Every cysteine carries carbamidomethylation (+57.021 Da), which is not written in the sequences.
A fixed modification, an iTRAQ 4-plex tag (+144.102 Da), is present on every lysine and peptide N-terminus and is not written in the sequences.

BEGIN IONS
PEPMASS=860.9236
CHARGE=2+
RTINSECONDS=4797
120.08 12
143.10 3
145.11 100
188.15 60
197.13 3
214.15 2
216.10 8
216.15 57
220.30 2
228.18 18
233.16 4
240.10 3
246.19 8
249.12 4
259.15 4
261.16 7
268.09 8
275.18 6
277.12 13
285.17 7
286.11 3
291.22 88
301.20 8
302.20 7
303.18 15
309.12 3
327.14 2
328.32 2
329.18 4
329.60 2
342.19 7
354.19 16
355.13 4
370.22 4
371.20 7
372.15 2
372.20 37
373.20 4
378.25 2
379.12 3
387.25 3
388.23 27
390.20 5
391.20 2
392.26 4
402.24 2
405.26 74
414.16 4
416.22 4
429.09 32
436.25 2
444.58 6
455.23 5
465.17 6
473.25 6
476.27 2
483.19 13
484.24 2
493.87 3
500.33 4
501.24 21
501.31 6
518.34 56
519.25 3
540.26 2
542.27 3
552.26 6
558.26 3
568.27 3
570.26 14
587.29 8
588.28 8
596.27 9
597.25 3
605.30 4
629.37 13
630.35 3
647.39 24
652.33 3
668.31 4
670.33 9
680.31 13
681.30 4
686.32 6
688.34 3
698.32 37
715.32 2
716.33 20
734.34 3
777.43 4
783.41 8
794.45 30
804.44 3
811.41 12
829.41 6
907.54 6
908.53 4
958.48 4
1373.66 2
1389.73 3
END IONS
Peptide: ASSES[Phospho]QIFELNK (0.98)
Theoretical neutral mass: 1719.8324 Da | Mass error: +0.1 ppm | Explained intensity: 63% | Protein match: Melanophilin (MLPH, Q9BV36) | Protein positions: 335-346
Peaks accounted for: 120.08 (imm. F); 145.11 (whole tag); 188.15 (a1); 216.15 (b1); 233.16 (internal IF-CO); 249.12 (internal FE-CO); 261.16 (internal IF); 275.18 (a2); 277.12 (internal FE); 285.17 (b2-H2O); 291.22 (y1); 303.18 (b2); 372.20 (b3-H2O); 387.25 (y2-H2O); 388.23 (y2-NH3); 390.20 (internal IFE); 405.26 (y2); 500.33 (y3-H2O); 501.24 (b4-H2O); 518.34 (y3); 519.25 (b4); 588.28 (b5-H3PO4); 629.37 (y4-H2O); 630.35 (y4-NH3); 647.39 (y4); 716.33 (b6-H3PO4); 777.43 (y5-NH3); 794.45 (y5); 829.41 (b7-H3PO4); 907.54 (y6)

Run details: Species of origin: Homo sapiens. The sample: strain: HCT116; material: cells; extract: IMAC phosphopeptide enrichment; itraq mix: metastatic clone (116, 117) and non-metastatic parent clone (114, 115). Peptides were generated by digestion with trypsin. Source instrument: LTQ Orbitrap Velos.